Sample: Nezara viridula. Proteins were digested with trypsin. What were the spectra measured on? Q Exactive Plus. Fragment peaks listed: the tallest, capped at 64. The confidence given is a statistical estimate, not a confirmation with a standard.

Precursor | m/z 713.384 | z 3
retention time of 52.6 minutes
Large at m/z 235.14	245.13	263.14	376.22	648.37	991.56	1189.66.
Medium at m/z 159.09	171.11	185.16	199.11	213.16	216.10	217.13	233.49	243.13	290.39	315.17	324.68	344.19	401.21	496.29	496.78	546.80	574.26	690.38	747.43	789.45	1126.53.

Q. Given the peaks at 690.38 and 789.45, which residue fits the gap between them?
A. The step is 99.07; valine (V) has residue mass 99.07 and matches it.

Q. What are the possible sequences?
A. VYLVSQVC[Carbamidomethyl]PTPFVPFGVTK, probability 99%

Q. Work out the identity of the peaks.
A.
* 171.11 = internal PT-CO
* 185.16 = internal LV-CO
* 199.11 = internal PT
* 213.16 = internal LV
* 216.10 = internal SQ
* 235.14 = a2
* 245.13 = b2-H2O
* 263.14 = b2
* 315.17 = internal VSQ
* 324.68 = y6++
* 344.19 = internal PFV
* 376.22 = b3
* 401.21 = internal VPFG
* 496.29 = y9++
* 546.80 = y10++
* 648.37 = y6
* 690.38 = b6
* 747.43 = y7
* 789.45 = b7
* 991.56 = y9
* 1189.66 = y11

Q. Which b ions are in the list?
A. b2, b3, b6 and b7.

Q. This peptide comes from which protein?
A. Phosphoglucomutase-2 (NEZAVI_LOCUS12138, A0A9P0HJ55), residues 124 to 142.

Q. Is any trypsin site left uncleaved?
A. No site was missed.

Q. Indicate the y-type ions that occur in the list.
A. y6, y7, y9, y10 and y11.